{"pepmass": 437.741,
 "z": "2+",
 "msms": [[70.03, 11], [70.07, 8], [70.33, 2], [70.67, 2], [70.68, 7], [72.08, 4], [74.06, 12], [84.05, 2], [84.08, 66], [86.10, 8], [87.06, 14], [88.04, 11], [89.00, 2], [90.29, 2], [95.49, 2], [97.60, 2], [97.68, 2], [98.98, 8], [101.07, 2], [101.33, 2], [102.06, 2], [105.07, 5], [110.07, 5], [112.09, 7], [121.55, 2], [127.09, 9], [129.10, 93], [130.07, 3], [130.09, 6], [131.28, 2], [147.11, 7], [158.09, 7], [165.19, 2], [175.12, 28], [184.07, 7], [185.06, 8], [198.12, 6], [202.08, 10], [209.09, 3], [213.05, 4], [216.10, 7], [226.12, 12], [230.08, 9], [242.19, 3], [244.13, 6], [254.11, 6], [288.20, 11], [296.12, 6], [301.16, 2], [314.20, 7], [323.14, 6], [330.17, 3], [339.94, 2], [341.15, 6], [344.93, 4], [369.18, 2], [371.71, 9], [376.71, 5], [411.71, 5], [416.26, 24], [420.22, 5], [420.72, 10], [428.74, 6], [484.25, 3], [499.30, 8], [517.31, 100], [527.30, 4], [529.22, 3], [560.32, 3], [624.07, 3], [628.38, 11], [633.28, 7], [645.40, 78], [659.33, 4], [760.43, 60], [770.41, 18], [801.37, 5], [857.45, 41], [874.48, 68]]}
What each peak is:
m/z 74.06: immonium T
m/z 84.05: immonium Q-NH3
m/z 84.08: immonium K-NH3
m/z 86.10: immonium L/I
m/z 87.06: a1
m/z 88.04: immonium D
m/z 101.07: immonium Q
m/z 112.09: immonium R-NH3
m/z 158.09: y1-NH3
m/z 175.12: y1
m/z 202.08: a2
m/z 213.05: b2-NH3
m/z 230.08: b2
m/z 244.13: internal-DK
m/z 288.20: y2
m/z 314.20: y5-H2O²⁺
m/z 341.15: b3-NH3
m/z 371.71: y6-H2O²⁺
m/z 416.26: y3
m/z 428.74: parent-H2O²⁺
m/z 499.30: y4-H2O
m/z 517.31: y4
m/z 628.38: y5-NH3
m/z 645.40: y5
m/z 760.43: y6
m/z 874.48: parent
Sequence: NDKTQLR, near certain
Elemental formula: C35H63N13O13
Theoretical neutral mass: 873.4668 Da
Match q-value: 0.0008
Precursor neutral mass: 873.467 Da
Order not fixed by the main ion series: none

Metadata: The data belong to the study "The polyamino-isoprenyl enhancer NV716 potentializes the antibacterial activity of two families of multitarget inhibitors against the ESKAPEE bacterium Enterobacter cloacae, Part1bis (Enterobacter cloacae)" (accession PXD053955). Sample source (organism): Enterobacter cloacae. Experimental condition: strain: ATCC 23355; material: cell lysate; extract: streptavidin enrichment of click-labelled proteins. The proteins were cleaved with trypsin. The instrument used was Q Exactive Plus. Multiply charged fragments may be listed at their singly charged m/z, since the data were charge-deconvoluted.